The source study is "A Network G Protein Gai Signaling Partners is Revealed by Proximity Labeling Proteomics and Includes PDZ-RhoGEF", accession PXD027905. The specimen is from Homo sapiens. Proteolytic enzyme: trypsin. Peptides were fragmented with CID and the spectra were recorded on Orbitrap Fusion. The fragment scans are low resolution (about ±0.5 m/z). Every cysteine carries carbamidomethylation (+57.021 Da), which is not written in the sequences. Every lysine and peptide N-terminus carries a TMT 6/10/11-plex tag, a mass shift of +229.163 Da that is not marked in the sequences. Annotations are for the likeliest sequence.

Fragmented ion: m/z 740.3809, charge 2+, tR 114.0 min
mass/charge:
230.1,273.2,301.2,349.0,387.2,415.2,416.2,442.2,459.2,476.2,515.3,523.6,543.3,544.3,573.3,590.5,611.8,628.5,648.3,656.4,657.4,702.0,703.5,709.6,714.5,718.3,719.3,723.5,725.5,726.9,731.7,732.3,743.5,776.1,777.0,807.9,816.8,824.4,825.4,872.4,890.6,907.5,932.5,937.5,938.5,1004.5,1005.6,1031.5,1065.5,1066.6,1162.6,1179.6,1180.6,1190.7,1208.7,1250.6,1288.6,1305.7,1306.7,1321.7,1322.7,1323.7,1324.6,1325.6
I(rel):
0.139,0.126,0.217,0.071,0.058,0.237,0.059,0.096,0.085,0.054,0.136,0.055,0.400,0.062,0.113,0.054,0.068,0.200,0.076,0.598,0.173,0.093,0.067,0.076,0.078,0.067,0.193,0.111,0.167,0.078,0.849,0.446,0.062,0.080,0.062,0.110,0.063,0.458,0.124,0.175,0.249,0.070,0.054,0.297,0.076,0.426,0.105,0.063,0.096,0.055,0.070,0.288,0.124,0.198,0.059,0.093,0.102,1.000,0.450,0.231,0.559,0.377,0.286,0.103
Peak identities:
273.2: a1
301.2: b1
387.2: a2
415.2: b2
416.2: b2 isotope
459.2: y3-NH3
476.2: y3
515.3: a3
543.3: b3
544.3: b3 isotope
573.3: y4-NH3
628.5: a4
656.4: b4
657.4: b4 isotope
719.3: y5-H2O
725.5: b5-H2O
731.7: precursor-H2O^2+
732.3: precursor-NH3^2+
743.5: b5
824.4: y6
825.4: y6 isotope
890.6: b6
937.5: y7
938.5: y7 isotope
1004.5: b7
1005.6: b7 isotope
1065.5: y8
1066.6: y8 isotope
1179.6: y9
1180.6: y9 isotope
1190.7: b8
1288.6: b9-NH3
1305.7: b9
1306.7: b9 isotope
Possible identities:
1) ANQISFNWDR (99%)
Theoretical neutral mass: 1478.7469 Da
Error: +0.2 ppm
Bond coverage: 9 of 9
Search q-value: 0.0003
Organism: Homo sapiens